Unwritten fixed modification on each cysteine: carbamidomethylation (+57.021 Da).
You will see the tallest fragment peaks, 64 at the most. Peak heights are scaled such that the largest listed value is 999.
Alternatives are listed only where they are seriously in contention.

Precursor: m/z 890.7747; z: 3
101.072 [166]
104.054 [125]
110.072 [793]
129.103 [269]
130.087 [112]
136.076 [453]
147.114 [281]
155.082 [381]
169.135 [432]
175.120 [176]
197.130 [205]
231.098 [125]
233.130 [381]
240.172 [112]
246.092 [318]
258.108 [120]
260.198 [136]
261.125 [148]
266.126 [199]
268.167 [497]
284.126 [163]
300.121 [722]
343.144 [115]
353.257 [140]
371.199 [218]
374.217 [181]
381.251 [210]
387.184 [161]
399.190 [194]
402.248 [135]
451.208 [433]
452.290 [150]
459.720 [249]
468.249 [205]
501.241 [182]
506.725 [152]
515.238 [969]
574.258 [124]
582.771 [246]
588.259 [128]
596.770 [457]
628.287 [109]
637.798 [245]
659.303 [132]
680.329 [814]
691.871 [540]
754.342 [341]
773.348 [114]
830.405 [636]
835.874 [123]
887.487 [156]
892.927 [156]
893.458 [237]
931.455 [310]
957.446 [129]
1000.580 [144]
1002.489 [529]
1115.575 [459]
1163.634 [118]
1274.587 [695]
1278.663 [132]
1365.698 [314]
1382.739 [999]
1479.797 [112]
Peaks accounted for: 147.114 (y1+ +K), 260.198 (y2+ +L), 887.487 (y7+), 1000.580 (y8+ +L), 1163.634 (y9+ +Y), 1278.663 (y10+ +D), 1365.698 (y11+ +S), 266.126 (b2+ +HQ), 659.303 (b5+ +QQH), 773.348 (b6+ +N), 451.208 (b7++ +Q), 515.238 (b8++ +Q), 596.770 (b9++ +Y), 754.342 (b12++ +LSD), 835.874 (b13++ +Y), 129.103 (y1-H2O+), 130.087 (y1-NH3+), 506.725 (b8-NH3++), 588.259 (b9-NH3++), 101.072 (imm. Q), 110.072 (imm. H), 136.076 (imm. Y)
What it could be: {"HQQQHNQQYLSDYLQEEQILK": "99%"}
Modifications: none
Molecular formula: C116H176N34O39
Explained intensity: 33%
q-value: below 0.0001
From protein: Uncharacterized protein (CAALFM_C200870WA, Q5AD30)
Position in protein: 26-46
Measured neutral mass: 2669.302 Da

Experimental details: The sample analysed here came from Candida albicans. Sample details: material: isolated mitochondria; extract: FASP trypsin digest. Protein digestion was performed with trypsin. The spectra come from LTQ Orbitrap Elite, and fragmentation was by HCD.